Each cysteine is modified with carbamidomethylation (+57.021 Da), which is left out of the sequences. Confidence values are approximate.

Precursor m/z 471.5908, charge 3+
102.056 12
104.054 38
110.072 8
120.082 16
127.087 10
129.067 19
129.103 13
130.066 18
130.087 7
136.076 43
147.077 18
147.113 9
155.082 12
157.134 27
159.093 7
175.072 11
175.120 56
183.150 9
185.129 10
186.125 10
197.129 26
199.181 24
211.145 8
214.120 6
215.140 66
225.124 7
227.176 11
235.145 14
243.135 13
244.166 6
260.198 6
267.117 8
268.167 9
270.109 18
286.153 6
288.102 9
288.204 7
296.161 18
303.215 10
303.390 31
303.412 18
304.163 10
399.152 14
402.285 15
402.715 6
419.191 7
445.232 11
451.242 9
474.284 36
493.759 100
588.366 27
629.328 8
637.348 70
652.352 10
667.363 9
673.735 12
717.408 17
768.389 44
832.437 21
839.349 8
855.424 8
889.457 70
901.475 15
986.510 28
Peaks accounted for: 175.120 (y1 +R), 303.215 (y2 +K), 402.285 (y3 +V), 588.366 (y4 +W), 717.408 (y5 +E), 832.437 (y6 +D), 889.457 (y7 +G), 445.232 (y7++), 986.510 (y8 +P), 493.759 (y8++), 243.135 (b2 +EI), 225.124 (b2-H2O), 296.161 (b3-H2O), 102.056 (a1), 215.140 (a2), 268.167 (int(LPG)), 270.109 (int(PGD)), 399.152 (int(PGDE)), 159.093 (W immonium)
Potential peptides:
- EIALPGDEWVKR - 0.99
Elemental formula: C64H101N17O19 | Error: +3.3 ppm | Cleavages seen: 9 of 11 | Source protein: Large ribosomal subunit protein uL13m (mRpL13, Q9VJ38) | Location: 63-74 | Organism: Drosophila melanogaster | Order not fixed by the main ion series: E1-I2, A3-L4
Another precursor seems to contribute: SSMYWLR, charge 2, m/z 471.73; its peaks: 175.072 (b2), 288.204 (y2), 474.284 (y3), 637.348 (y4), 768.389 (y5), 855.424 (y6)

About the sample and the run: The origin of the sample is Drosophila melanogaster. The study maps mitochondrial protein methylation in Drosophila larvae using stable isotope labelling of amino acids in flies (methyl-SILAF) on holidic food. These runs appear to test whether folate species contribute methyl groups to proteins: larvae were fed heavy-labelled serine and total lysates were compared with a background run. The protease here was trypsin. The fragmentation method was HCD.